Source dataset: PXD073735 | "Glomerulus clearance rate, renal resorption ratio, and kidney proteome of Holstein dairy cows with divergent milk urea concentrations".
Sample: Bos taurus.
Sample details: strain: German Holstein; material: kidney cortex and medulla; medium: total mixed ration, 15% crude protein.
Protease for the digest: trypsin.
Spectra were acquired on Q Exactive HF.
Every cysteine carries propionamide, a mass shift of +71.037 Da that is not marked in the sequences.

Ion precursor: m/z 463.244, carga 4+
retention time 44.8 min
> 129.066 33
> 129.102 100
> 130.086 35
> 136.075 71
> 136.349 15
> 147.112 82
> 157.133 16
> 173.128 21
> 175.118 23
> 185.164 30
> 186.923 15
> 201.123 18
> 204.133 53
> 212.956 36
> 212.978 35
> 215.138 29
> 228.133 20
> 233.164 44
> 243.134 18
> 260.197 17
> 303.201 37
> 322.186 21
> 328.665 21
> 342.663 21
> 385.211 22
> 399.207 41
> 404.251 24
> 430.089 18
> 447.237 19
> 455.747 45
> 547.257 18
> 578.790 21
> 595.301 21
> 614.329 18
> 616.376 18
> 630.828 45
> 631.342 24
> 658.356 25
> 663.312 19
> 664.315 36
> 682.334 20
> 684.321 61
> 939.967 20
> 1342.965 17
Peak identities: 129.102 (y1-18), 147.112 (y1), 136.075 (imm Y), 684.321 (b5), 204.133 (y2), 455.747 (b7^2), 399.207 (b6^2), 303.201 (y3), 130.086 (y1-17), 658.356 (y7-18), 404.251 (y4), 173.128 (int(TV-28)), 342.663 (b5^2), 447.237 (b7-17^2), 201.123 (int(TV)), 547.257 (b4)
Top hit: QRFDHILYTGNTTVGK
P(correct): 0.99
Mods: none; Elemental formula: C82H128N24O25; Calculated monoisotopic mass: 1848.9482 Da; Intensity explained: 50%; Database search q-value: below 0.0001; Stretches of unproven order: Q1-D4, Y8-T12